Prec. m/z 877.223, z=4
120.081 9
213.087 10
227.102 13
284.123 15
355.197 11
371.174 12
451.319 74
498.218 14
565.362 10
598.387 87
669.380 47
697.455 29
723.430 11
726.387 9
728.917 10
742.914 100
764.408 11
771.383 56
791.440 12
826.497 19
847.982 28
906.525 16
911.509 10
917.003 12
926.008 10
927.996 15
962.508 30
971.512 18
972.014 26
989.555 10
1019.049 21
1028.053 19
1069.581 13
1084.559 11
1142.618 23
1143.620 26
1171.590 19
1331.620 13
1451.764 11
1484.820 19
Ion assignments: 451.319 [y1 +K[+304.2071]] | 598.387 [y2 +F] | 697.455 [y3 +V] | 826.497 [y4 +E] | 1069.581 [y6 +DQ] | 1451.764 [y10] | 726.387 [y10++] | 669.380 [b6++] | 1484.820 [b7 +F] | 742.914 [b7++] | 791.440 [b8++ +P] | 847.982 [b9++ +L] | 927.996 [b10++ +C[+57.0215]] | 971.512 [b11++ +S] | 1028.053 [b12++ +L] | 962.508 [b11-H2O++] | 1019.049 [b12-H2O++] | 227.102 [internal PE] | 284.123 [internal PEG] | 371.174 [internal PLC[+57.0215]] | 498.218 [internal PEGVD] | 120.081 [imm(F)] | 972.014 [b11++ iso1]
Rank 1: [+304.2071]-EK[+304.2071]DINEFPLC[+57.0215]SLPEGVDQEVFK[+304.2071]
Certainty: 99%
Elemental formula: C139[13C]21H252N30[15N]6O48S
Calculated monoisotopic mass: 3504.8632 Da
Bond coverage: 12 of 21
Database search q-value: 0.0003
Source protein: DNA polymerase iota (POLI, Q9UNA4)
Position in protein: 512-533
Species: Homo sapiens
Neutral mass: 3504.863 Da
Order not fixed by the main ion series: E1-E6, P13-V16, D17-Q18

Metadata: In terms of species, the sample is from Homo sapiens. The enzyme used for digestion was trypsin. Which instrument and fragmentation? Orbitrap Fusion Lumos and HCD.